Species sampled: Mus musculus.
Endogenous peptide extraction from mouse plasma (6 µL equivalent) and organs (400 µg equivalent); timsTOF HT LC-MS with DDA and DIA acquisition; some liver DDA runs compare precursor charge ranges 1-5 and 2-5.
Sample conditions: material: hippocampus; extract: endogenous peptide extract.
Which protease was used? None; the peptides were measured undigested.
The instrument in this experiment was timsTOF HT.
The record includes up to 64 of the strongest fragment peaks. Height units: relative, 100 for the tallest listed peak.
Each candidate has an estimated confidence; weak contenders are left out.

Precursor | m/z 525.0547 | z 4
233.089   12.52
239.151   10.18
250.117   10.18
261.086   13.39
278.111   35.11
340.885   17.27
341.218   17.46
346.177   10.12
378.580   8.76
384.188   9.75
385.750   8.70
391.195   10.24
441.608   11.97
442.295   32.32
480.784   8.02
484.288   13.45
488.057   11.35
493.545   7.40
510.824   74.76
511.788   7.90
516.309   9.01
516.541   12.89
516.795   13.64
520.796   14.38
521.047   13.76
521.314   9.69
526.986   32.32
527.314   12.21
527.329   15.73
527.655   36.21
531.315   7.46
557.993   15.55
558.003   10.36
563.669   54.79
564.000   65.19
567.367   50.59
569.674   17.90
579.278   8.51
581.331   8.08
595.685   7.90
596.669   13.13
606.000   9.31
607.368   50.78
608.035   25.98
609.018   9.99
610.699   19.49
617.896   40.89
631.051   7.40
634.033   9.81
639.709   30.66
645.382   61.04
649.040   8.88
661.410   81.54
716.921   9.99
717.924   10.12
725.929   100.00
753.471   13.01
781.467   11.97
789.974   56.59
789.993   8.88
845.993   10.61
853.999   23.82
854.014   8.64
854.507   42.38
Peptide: YNIQKESTLHLVLRLRGG
Est. probability: 0.99
PTMs: none
Theoretical neutral mass: 2096.1855 Da
Cleavages seen: 11 of 17
Measured neutral mass: 2096.190 Da
Stretches of unproven order: V12-G18
Annotated peaks:
a2 250.117
b2-NH3 261.086
b2 278.111
y9^3 340.885
y9^3 13C 341.218
y10^3 378.580
y7^2 385.750
b3 391.195
y8^2 442.295
y13^3 484.288
y9^2 510.824
parent-NH3^4 520.796
parent-NH3^4 13C 521.047
y14^3 526.986
y10^2 567.367
y15^3 569.674
y16^3 607.368
y11^2 617.896
y17^3 645.382
y12^2 661.410
y13-H2O^2 716.921
y13^2 725.929
y7-NH3 753.471
y14-NH3^2 781.467
y14^2 789.974
y15^2 853.999
y15^2 13C 854.507